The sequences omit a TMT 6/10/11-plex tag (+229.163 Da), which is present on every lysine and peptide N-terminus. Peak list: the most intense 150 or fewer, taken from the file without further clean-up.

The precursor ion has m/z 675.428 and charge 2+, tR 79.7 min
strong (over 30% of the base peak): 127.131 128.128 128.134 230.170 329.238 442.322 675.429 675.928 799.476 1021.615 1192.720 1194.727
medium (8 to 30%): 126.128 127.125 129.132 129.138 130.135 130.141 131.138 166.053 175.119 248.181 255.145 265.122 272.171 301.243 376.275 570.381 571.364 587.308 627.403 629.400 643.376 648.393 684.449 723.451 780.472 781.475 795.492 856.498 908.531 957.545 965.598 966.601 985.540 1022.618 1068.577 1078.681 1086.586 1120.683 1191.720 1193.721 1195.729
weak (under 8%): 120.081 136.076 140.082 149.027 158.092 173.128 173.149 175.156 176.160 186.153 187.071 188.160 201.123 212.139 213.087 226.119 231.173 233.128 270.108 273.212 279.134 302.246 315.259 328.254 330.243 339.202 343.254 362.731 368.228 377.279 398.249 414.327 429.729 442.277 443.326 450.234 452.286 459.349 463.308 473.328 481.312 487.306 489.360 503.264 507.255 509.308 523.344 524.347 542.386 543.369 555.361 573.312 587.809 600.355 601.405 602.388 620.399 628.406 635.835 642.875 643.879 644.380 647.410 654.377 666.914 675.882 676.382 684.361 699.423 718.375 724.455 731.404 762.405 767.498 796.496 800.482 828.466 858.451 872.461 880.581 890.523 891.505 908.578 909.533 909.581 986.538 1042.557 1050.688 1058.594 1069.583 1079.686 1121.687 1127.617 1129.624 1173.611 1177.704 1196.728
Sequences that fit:
#1 VLQGPALGIPR [secure, 99%]
Monoisotopic mass: 1348.8394 Da | Intensity explained: 61% | Bond coverage: 9 of 10 | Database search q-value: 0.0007 | From protein: polyribonucleotide nucleotidyltransferase (PNPase, Q5U1D1) | Protein's organism: Drosophila melanogaster
Assigned peaks:
175.12,y1
272.17,y2
442.28,y4
555.36,y5
723.45,y7
780.47,y8
908.53,y9
1021.62,y10
329.24,b1
442.32,b2
570.38,b3
627.40,b4
795.49,b6
908.58,b7
965.60,b8
1078.68,b9
158.09,y1-NH3
255.15,y2-NH3
368.23,y3-NH3
891.51,y9-NH3
301.24,a1
414.33,a2
542.39,a3
767.50,a6
880.58,a7
1050.69,a9
666.91,parent-NH3^2
675.43,parent^2
226.12,internal GPA
339.20,internal GPAL
452.29,internal PALGI
230.17,whole tag
126.13,reporter ion
127.13,reporter ion
127.13,reporter ion
128.13,reporter ion
128.13,reporter ion
129.13,reporter ion
129.14,reporter ion
130.14,reporter ion
130.14,reporter ion
131.14,reporter ion
231.17,whole tag isotope
302.25,a1 isotope
330.24,b1 isotope
443.33,b2 isotope
628.41,b4 isotope
675.93,parent^2 isotope
724.46,y7 isotope
781.48,y8 isotope
796.50,b6 isotope
909.53,y9 isotope
909.58,b7 isotope
966.60,b8 isotope
1022.62,y10 isotope
1079.69,b9 isotope

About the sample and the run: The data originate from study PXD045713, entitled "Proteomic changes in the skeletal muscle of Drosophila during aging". Organism(s): Drosophila melanogaster. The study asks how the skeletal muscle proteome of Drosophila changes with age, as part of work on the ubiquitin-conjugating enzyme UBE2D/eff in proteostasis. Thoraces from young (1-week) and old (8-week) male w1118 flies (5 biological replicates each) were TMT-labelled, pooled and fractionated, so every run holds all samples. Recorded for this sample: run type: fraction series; strain: w1118; material: thorax (skeletal muscle), male; mixed conditions: age 1 week and 8 weeks; fraction: 7. For digestion, trypsin was used. Note that the data were acquired on Orbitrap Fusion with HCD fragmentation.